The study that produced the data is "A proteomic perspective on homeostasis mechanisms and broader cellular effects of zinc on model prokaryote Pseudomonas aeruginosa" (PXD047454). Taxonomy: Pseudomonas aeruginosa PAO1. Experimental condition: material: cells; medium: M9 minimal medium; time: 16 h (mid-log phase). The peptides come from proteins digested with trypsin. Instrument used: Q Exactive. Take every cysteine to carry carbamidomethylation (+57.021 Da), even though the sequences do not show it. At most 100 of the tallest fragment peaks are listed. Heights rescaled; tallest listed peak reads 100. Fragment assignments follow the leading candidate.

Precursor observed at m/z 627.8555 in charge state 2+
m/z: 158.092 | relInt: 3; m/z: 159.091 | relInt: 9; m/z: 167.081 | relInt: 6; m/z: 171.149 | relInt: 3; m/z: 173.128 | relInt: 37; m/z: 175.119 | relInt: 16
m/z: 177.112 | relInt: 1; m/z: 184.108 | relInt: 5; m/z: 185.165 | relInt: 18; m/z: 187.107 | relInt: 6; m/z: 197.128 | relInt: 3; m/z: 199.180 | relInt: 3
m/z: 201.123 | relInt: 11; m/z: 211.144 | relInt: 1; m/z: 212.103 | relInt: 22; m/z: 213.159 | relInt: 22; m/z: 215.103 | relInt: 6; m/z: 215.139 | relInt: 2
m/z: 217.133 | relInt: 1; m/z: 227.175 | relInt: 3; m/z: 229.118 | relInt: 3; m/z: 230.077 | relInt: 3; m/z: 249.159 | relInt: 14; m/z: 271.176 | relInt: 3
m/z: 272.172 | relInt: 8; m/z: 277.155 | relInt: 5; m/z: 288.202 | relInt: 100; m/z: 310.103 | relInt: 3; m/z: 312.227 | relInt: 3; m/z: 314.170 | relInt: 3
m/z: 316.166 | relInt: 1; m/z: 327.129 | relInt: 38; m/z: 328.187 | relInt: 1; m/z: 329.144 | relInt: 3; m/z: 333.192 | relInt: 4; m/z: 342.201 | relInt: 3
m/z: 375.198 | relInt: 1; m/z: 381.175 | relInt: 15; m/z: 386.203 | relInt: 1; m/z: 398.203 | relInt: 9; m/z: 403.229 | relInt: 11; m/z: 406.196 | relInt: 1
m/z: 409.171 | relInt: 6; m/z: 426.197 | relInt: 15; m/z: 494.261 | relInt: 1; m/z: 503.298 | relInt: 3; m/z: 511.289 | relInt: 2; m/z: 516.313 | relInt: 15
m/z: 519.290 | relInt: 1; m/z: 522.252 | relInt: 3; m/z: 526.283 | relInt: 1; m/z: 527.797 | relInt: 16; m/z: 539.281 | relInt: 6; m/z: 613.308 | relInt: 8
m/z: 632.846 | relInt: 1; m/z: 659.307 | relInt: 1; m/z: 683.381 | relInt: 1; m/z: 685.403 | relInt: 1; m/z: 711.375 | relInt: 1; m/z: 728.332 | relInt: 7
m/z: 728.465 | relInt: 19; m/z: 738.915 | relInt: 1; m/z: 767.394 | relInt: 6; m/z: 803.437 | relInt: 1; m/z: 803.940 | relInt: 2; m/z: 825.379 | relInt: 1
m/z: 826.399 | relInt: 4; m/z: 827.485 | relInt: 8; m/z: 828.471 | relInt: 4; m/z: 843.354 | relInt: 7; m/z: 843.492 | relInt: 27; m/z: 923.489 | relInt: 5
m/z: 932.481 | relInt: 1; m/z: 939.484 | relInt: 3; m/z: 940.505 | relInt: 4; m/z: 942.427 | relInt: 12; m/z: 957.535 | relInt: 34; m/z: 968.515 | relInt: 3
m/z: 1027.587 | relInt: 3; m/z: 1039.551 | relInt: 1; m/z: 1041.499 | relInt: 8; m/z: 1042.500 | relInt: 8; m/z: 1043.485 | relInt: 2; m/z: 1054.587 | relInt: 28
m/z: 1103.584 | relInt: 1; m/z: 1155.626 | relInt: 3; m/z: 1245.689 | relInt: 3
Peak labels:
ion	m/z
y_1 +R	175.119
y_2 +I	288.202
y_3 +D	403.229
y_4 +I	516.313
y_6 +VL	728.465
y_7 +D	843.492
y_8 +N	957.535
y_9 +P	1054.587
y_9 2+	527.797
b_2 +SL	201.123
y_1-NH3	158.092
y_2-NH3	271.176
y_3-NH3	386.203
y_8-NH3	940.505
a_2	173.128
internal-PN-CO	184.108
internal-VL-CO	185.165
internal-DV-CO	187.107
internal-LI-CO	199.180
internal-LP	211.144
internal-PN	212.103
internal-VL	213.159
internal-DV	215.103
internal-LI	227.175
internal-ID	229.118
internal-ND	230.077
internal-PND	327.129
internal-DVL	328.187
internal-NDV	329.144
internal-LID	342.201
internal-PNDV	426.197
internal-PNDVL	539.281
Best match: SLPNDVLIDIR (99%)
Modifications: none
Elemental formula: C55H95N15O18
Calculated mass: 1253.6980 Da
Cleavages seen: 8 of 10
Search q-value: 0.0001
Protein: Beta sliding clamp (dnaN, Q9I7C4)
Residues: 81-91
Taxon: Pseudomonas aeruginosa